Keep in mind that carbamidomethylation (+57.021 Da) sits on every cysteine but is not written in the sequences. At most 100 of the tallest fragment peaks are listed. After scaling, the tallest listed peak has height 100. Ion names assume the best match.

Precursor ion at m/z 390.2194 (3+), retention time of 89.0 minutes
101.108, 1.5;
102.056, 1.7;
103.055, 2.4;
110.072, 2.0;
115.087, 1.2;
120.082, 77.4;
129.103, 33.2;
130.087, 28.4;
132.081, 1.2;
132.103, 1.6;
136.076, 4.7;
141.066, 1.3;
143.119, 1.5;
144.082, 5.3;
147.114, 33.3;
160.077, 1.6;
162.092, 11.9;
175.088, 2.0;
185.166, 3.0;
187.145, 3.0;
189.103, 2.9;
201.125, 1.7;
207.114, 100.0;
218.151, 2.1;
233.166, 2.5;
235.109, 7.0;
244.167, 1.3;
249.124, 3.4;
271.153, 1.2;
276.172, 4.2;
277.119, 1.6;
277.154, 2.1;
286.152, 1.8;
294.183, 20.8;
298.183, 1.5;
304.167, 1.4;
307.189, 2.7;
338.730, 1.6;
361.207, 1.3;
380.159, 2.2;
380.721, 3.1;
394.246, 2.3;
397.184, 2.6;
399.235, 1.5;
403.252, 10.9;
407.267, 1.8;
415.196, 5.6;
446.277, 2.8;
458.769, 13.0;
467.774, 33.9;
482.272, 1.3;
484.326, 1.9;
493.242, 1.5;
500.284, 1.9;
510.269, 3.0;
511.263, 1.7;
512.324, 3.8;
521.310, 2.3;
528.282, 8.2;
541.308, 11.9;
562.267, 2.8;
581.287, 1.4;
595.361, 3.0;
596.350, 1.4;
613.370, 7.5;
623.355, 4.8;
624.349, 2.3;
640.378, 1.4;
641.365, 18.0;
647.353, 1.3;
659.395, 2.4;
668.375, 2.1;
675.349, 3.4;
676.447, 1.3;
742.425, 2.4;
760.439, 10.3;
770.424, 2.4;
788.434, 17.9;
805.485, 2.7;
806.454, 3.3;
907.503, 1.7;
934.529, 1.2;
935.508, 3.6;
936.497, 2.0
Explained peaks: 147.114: y1 +K, 294.183: y2 +F, 407.267: y3 +I, 676.447: y5 +RL, 338.730: y5^2, 403.252: y6^2 +E, 467.774: y7^2 +E, 541.308: y8^2 +F, 361.207: y8^3, 235.109: b2 +SF, 129.103: y1-H2O, 130.087: y1-NH3, 276.172: y2-H2O, 277.154: y2-NH3, 394.246: y6-H2O^2, 458.769: y7-H2O^2, 207.114: a2, 249.124: int FE-CO, 277.119: int FE, 286.152: int ER, 397.184: int EER-H2O, 399.235: int ERL, 415.196: int EER, 512.324: int ERLI, 528.282: int EERL, 562.267: int FEER, 101.108: imm K, 102.056: imm E, 120.082: imm F
Peptide: SFEERLIFK
Confidence: 99%
Lower-ranked matches: none
Modifications: none
Formula: C55H85N13O15
Precursor error: +6.5 ppm
Intensity explained: 70%
Protein match: Anoctamin-1 (ANO1, Q5XXA6)
Location: 601-609

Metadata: Species: Homo sapiens. Sample conditions: method: Q Exactive, LC-MS/MS. The protein sample was treated with trypsin for digestion. Fragmented by HCD.